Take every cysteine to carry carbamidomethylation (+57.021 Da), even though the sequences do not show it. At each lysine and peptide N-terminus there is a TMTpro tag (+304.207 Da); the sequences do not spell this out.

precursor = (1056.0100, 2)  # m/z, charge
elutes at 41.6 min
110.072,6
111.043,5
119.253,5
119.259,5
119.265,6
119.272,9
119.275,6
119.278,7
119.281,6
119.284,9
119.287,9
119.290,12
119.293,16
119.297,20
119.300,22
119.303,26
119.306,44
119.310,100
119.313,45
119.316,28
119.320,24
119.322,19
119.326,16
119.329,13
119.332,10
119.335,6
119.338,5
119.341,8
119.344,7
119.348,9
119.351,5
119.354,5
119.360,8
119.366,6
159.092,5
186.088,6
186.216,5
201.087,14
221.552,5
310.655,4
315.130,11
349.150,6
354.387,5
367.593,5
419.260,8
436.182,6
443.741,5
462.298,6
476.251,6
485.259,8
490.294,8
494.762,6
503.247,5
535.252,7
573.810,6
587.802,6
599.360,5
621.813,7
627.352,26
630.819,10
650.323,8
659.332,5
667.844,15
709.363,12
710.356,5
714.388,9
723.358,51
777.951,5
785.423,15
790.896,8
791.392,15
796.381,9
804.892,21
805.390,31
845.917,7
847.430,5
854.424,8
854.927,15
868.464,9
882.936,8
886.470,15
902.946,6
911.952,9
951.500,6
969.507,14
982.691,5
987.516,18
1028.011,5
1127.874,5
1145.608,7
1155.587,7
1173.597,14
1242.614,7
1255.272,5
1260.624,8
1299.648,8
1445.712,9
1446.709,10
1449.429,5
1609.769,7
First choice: NAHSATTWSGQYVGGAEA
Confidence: 0.99
Theoretical neutral mass: 2110.0040 Da
Matched intensity: 38%
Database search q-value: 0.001
From protein: Streptavidin (P22629)
Species: Streptomyces avidinii
Observed mass: 2110.005 Da
Peptide ends: one end was not made by the enzyme
Peak identities: 110.072: immonium H, 159.092: immonium W, 186.088: int GGA, 201.087: y2-H2O, 315.130: int GGAE, 349.150: int GQY, 419.260: b1, 436.182: int SGQY, 462.298: a2, 490.294: b2, 503.247: y6, 599.360: a3, 621.813: b9-H2O^2, 627.352: b3, 630.819: b9^2, 650.323: b10-H2O^2, 659.332: b10^2, 714.388: b4, 723.358: b11^2, 785.423: b5, 796.381: b12-NH3^2, 804.892: b12^2, 805.390: b12^2 isotope, 845.917: b13-NH3^2, 854.424: b13^2, 854.927: b13^2 isotope, 868.464: b6-H2O, 882.936: b14^2, 886.470: b6, 969.507: b7-H2O, 987.516: b7, 1145.608: a8, 1155.587: b8-H2O, 1173.597: b8, 1242.614: b9-H2O, 1260.624: b9, 1299.648: b10-H2O, 1445.712: b11, 1446.709: b11 isotope

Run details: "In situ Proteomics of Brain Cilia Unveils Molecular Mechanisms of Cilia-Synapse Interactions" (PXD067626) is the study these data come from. Sample from Mus musculus. The sample: extract: streptavidin-enriched biotinylated proteins. Digestion of the proteins employed trypsin. Dissociation method: HCD.